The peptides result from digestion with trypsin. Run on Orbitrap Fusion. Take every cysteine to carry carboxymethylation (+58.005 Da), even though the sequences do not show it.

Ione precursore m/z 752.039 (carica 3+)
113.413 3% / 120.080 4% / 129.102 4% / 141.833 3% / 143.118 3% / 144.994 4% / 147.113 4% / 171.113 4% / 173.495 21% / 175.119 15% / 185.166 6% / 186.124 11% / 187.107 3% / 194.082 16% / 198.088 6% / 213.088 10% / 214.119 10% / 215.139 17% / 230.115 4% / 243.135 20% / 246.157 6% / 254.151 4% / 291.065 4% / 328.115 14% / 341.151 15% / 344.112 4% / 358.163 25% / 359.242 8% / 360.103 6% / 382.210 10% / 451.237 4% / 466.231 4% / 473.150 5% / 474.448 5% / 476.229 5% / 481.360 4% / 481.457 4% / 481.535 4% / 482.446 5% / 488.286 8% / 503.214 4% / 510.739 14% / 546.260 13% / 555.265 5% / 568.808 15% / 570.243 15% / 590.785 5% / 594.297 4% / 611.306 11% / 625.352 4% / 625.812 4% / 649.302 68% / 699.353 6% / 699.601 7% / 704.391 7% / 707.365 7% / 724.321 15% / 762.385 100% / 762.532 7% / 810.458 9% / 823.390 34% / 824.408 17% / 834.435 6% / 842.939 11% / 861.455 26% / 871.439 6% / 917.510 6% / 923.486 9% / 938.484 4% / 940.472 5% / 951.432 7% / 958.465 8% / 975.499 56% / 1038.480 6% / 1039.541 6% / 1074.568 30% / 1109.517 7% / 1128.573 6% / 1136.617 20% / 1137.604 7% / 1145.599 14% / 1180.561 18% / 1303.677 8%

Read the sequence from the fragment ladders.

Converting the precursor at m/z 752.039 (3+) to neutral mass gives 2253.095 Da.

y ions, from the C-terminus, starting at water plus a proton (19.018):
y1 175.119: +156.101 = R
y2 246.157: +71.038 = A
y3 359.242: +113.085 = L/I
y4 488.286: +129.044 = E
y5 649.302: +161.016 = C(+58.01)
y6 762.385: +113.083 = L/I
y7 861.455: +99.070 = V
y8 975.499: +114.044 = N
y9 1074.568: +99.069 = V
y10 1145.599: +71.031 = A
y12 1303.677: +158.078 = maybe A + S, or G + T; order not shown
Final y -> MH+: 950.43 = residues left unassigned

b ladder as read from the N-terminus, with a proton (1.007) as the base:
b2 243.135: +242.128 = maybe E + L/I, or K + N; order not shown
b3 358.163: +115.028 = D
b5 570.243: +212.080 = maybe D + P; order not shown
b7 724.321: +154.078 = maybe G + P; order not shown
b8 823.390: +99.069 = V
b10 1038.480: +215.090 = maybe N + T, or Q + S; order not shown
b11 1109.517: +71.037 = A
b12 1180.561: +71.044 = A

Between the cleavages of b 823.390 and y 1303.677, by the precursor mass: 128.04 = Q
Between the cleavages of b 1038.480 and y 1303.677, by the precursor mass: 87.05 = S

Result: {242.128}D{212.080}{154.078}VQSAAVNVLCELAR, incomplete where a mass is shown. L = Leu or Ile.

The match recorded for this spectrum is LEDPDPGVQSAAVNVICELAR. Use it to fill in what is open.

- LE: calculated 242.127, observed 242.128
- PD: calculated 212.080, observed 212.080
- PG: calculated 154.074, observed 154.078
The peptide's calculated mass is 2253.095 Da.

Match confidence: 0.99
Annotation: [(175.119, "y1"), (246.157, "y2"), (359.242, "y3"), (488.286, "y4"), (649.302, "y5"), (762.385, "y6"), (861.455, "y7"), (975.499, "y8"), (1074.568, "y9"), (1145.599, "y10"), (1303.677, "y12"), (842.939, "y16(2+)"), (243.135, "b2"), (358.163, "b3"), (570.243, "b5"), (724.321, "b7"), (823.390, "b8"), (1038.480, "b10"), (1109.517, "b11"), (1180.561, "b12"), (958.465, "y8-17"), (1128.573, "y10-17"), (707.365, "y13-18(2+)"), (834.435, "y16-17(2+)"), (940.472, "y18-17(2+)"), (215.139, "a2"), (143.118, "int(AV-28)"), (171.113, "int(AV)"), (186.124, "int(VN-28)"), (213.088, "int(DP)"), (214.119, "int(VN)"), (230.115, "int(SAA)"), (254.151, "int(PGV)"), (291.065, "int(CE)"), (328.115, "int(DPD)"), (382.210, "int(PGVQ)"), (466.231, "int(PDPGV)")]